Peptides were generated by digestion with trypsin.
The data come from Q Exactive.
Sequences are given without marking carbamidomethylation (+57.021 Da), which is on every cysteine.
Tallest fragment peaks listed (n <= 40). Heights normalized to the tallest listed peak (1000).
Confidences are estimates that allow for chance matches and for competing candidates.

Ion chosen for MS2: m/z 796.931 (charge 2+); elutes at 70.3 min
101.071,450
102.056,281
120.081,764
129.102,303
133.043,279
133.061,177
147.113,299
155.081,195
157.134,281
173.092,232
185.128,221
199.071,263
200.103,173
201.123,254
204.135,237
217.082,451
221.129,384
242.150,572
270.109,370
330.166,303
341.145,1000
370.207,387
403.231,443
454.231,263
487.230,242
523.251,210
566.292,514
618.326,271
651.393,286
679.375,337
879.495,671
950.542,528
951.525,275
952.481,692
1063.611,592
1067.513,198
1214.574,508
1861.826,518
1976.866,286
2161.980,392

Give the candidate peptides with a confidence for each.
EASELLASILYAQGK (good)

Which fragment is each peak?
101.071 -> imm Q | 102.056 -> a_1 | 129.102 -> y_1-H2O | 147.113 -> y_1 | 173.092 -> a_2 | 204.135 -> y_2 | 270.109 -> b_3-H2O | 330.166 -> int. SEL | 403.231 -> y_4 | 566.292 -> y_5 | 679.375 -> y_6 | 879.495 -> y_8 | 950.542 -> y_9 | 1063.611 -> y_10
Probable second peptide in the scan: AGLQPGADISIALDCASSELFDEGDRKGYK (4+, m/z 796.64): 242.150 -> b_3 | 370.207 -> b_4 | 651.393 -> y_5 | 952.481 -> y_8 | 1067.513 -> y_9 | 1214.574 -> y_10 | 1976.866 -> y_17